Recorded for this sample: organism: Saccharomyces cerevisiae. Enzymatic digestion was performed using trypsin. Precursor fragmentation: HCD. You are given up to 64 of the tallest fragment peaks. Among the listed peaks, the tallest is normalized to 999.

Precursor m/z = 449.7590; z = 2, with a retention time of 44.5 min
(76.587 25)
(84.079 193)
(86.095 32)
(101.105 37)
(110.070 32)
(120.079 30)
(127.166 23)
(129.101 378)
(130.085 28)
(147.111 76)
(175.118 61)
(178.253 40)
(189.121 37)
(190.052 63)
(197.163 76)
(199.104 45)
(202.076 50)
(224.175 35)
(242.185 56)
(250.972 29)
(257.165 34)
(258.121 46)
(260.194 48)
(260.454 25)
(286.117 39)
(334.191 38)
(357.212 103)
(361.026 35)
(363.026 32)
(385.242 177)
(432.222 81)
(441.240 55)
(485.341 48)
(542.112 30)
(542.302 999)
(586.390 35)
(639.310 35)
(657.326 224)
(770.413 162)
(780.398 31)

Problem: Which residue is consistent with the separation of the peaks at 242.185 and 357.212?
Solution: Spacing 115.027 -> aspartate (D), residue mass 115.027.

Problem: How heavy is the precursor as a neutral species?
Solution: The expression (m/z − 1.00728) × 2 evaluates to 897.503 Da.

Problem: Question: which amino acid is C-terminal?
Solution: Arginine, written R.

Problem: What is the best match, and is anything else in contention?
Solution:
* KLDPNVGR | very high

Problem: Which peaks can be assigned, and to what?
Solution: y1 (175.118) | y5 (542.302) | y6 (657.326) | y7 (770.413) | b2 (242.185) | b3 (357.212) | b6^2+ (334.191) | b2-H2O (224.175) | a1 (101.105) | precursor-NH3^2+ (441.240) | immonium K-NH3 (84.079) | immonium L/I (86.095)

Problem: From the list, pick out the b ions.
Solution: b2, b3 and b6.

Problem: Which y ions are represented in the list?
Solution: y1, y5, y6 and y7.

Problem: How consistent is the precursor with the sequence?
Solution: Taking 449.7589 as the calculated m/z, the error equals +0.3 ppm.

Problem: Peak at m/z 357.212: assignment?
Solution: m/z 357.212 is assigned as b3, that is, the first 3 residues (KLD), charge 1+.